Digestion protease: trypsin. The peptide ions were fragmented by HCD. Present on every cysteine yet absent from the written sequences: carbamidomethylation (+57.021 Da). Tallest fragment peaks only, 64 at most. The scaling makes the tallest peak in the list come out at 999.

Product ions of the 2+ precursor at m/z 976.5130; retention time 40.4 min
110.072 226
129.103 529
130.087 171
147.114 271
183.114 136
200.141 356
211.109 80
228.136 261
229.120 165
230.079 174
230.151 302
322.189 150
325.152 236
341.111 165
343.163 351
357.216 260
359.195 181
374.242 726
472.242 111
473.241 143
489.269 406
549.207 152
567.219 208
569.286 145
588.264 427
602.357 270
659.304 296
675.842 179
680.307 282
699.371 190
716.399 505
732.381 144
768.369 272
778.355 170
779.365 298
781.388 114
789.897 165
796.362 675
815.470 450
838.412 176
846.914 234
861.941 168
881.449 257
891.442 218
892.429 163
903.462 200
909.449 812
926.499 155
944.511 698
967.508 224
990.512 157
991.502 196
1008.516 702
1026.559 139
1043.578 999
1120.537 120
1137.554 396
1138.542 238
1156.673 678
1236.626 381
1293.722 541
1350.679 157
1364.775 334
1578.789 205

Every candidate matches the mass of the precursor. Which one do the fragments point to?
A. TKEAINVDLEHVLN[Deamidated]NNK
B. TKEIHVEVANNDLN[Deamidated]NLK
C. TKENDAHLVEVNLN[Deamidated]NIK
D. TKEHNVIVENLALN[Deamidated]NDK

TKENDAHLVEVNLN[Deamidated]NIK, candidate C.

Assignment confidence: 0.99
Fragment assignments:
y1 147.114
y3 374.242
y4 489.269
y5 602.357
y6 716.399
y7 815.470
y8 944.511
y9 1043.578
y10 1156.673
y11 1293.722
y12 1364.775
y15(2+) 861.941
b2 230.151
b3 359.195
b4 473.241
b5 588.264
b6 659.304
b7 796.362
b8 909.449
b9 1008.516
b10 1137.554
b10(2+) 569.286
b11 1236.626
b12 1350.679
b12(2+) 675.842
b13(2+) 732.381
b14 1578.789
b14(2+) 789.897
b15(2+) 846.914
b16(2+) 903.462
y1-H2O 129.103
y1-NH3 130.087
y3-NH3 357.216
y4-NH3 472.242
y6-NH3 699.371
y8-H2O 926.499
y9-NH3 1026.559
b7-H2O 778.355
b8-H2O 891.442
b8-NH3 892.429
b9-H2O 990.512
b9-NH3 991.502
b10-NH3 1120.537
b14-NH3(2+) 781.388
b15-NH3(2+) 838.412
a7 768.369
a8 881.449
p-H2O(2+) 967.508
internal NL-CO 200.141
internal VE-H2O 211.109
internal NL 228.136
internal VE 229.120
internal ND 230.079
internal AHL 322.189
internal EVN-H2O 325.152
internal EVN 343.163
H immonium 110.072